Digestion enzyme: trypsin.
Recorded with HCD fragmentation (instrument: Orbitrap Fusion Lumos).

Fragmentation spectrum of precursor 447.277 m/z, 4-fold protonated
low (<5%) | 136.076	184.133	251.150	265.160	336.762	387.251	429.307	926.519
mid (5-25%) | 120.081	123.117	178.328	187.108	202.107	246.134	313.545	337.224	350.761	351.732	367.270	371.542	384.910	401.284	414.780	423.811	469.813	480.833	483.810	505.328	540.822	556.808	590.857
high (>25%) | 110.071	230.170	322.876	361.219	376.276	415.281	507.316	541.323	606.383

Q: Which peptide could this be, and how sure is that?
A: [TMT6plex]-K[TMT6plex]IEHDVVMK[TMT6plex]
Match confidence: firm

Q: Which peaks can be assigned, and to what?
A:
imm. H	110.071
whole tag	230.170
b4(3+)	322.876
b2(2+)	350.761
b5(3+)	361.219
y1	376.276
b3(2+)	415.281
b4(2+)	483.810
y2	507.316
b5(2+)	541.323
b6(2+)	590.857
y3	606.383

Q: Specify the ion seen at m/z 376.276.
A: Identity of m/z 376.276: y1 - the last residue (K), charge 1+.

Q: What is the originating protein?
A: Leydig cell tumor 10 kDa protein homolog (C19orf53, Q9UNZ5), residues 60 to 68.